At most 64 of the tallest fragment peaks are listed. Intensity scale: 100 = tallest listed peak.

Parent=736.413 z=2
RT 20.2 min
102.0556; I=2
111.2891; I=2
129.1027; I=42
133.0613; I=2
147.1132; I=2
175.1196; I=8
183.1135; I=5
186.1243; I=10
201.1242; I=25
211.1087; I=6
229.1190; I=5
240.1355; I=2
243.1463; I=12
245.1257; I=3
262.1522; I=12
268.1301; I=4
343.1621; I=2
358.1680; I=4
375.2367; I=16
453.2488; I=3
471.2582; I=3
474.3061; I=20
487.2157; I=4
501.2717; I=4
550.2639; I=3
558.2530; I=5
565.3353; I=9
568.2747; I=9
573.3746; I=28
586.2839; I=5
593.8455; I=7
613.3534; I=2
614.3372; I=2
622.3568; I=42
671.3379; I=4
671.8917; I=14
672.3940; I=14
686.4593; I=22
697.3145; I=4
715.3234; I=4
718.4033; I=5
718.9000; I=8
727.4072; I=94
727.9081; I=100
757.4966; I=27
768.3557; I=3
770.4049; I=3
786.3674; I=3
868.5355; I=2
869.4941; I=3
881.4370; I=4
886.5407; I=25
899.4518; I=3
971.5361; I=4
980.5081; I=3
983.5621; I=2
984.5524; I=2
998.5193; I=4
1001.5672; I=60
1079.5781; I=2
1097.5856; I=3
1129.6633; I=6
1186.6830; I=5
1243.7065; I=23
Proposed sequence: EVGGKDEAIVVISR (prob. 99%)
Mods: none
Formula: C63H110N18O22
Share of listed intensity explained: 87%
Cleavages seen: 13 of 13
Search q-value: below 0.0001
From protein: Phosphate-binding protein (pstS, Q728X5)
Position in protein: 138-151
Taxon: Nitratidesulfovibrio vulgaris
Neutral mass: 1470.811 Da
Labelled peaks:
102.0556; I=2 a1
111.2891; I=2 unassigned
129.1027; I=42 unassigned
133.0613; I=2 unassigned
147.1132; I=2 unassigned
175.1196; I=8 y1
183.1135; I=5 unassigned
186.1243; I=10 int(GK)
201.1242; I=25 a2
211.1087; I=6 b2-H2O
229.1190; I=5 b2
240.1355; I=2 unassigned
243.1463; I=12 int(GGK)
245.1257; I=3 y2-NH3
262.1522; I=12 y2
268.1301; I=4 b3-H2O
343.1621; I=2 b4
358.1680; I=4 b7^2+
375.2367; I=16 y3
453.2488; I=3 b5-H2O
471.2582; I=3 b5
474.3061; I=20 y4
487.2157; I=4 unassigned
501.2717; I=4 unassigned
550.2639; I=3 unassigned
558.2530; I=5 unassigned
565.3353; I=9 y10^2+
568.2747; I=9 b6-H2O
573.3746; I=28 y5
586.2839; I=5 b6
593.8455; I=7 y11^2+
613.3534; I=2 y12-H2O^2+
614.3372; I=2 unassigned
622.3568; I=42 y12^2+
671.3379; I=4 unassigned
671.8917; I=14 y13^2+
672.3940; I=14 y13^2+ isotope
686.4593; I=22 y6
697.3145; I=4 b7-H2O
715.3234; I=4 b7
718.4033; I=5 unassigned
718.9000; I=8 unassigned
727.4072; I=94 precursor-H2O^2+
727.9081; I=100 precursor-H2O^2+ isotope
757.4966; I=27 y7
768.3557; I=3 b8-H2O
770.4049; I=3 unassigned
786.3674; I=3 b8
868.5355; I=2 y8-H2O
869.4941; I=3 unassigned
881.4370; I=4 b9-H2O
886.5407; I=25 y8
899.4518; I=3 b9
971.5361; I=4 unassigned
980.5081; I=3 b10-H2O
983.5621; I=2 y9-H2O
984.5524; I=2 unassigned
998.5193; I=4 b10
1001.5672; I=60 y9
1079.5781; I=2 b11-H2O
1097.5856; I=3 b11
1129.6633; I=6 y10
1186.6830; I=5 y11
1243.7065; I=23 y12

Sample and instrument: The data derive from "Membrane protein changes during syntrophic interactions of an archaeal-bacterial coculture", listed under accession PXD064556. Species in the dataset: Nitratidesulfovibrio vulgaris str. Hildenborough and Methanococcus maripaludis S2. Sample details: material: whole cells; medium: CCMA medium, anaerobic, 37 °C; time: stationary phase. The sample was digested using trypsin. Acquisition: HCD on Orbitrap Exploris 480.